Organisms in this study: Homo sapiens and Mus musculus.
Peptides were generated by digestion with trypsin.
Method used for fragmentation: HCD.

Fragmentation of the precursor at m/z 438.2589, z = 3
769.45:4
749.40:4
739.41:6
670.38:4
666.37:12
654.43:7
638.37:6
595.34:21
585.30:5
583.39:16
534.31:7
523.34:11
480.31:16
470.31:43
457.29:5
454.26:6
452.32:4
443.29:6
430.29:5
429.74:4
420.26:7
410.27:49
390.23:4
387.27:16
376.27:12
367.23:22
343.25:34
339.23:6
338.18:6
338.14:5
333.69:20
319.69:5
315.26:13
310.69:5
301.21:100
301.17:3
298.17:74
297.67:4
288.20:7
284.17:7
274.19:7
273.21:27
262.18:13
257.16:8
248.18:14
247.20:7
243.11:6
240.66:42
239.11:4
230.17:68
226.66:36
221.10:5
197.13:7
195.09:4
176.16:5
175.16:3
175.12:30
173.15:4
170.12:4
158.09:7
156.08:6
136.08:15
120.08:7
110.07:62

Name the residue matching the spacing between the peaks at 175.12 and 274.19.
The spacing of 99.07 matches valine (V), whose residue mass is 99.07.

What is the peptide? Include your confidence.
(+229.16)-LHDAIM(+15.99)IVR
Probability: 0.99

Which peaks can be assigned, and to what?
110.07	immonium H
158.09	y1-NH3
175.12	y1
230.17	cleaved tag
240.66	b2 2+
257.16	y2-NH3
274.19	y2
298.17	b3 2+
315.26	a1
333.69	b4 2+
343.25	b1
387.27	y3
452.32	a2
470.31	y4-CH4SO
480.31	b2
534.31	y4
583.39	y5-CH4SO
595.34	b3
654.43	y6-CH4SO
666.37	b4
769.45	y7-CH4SO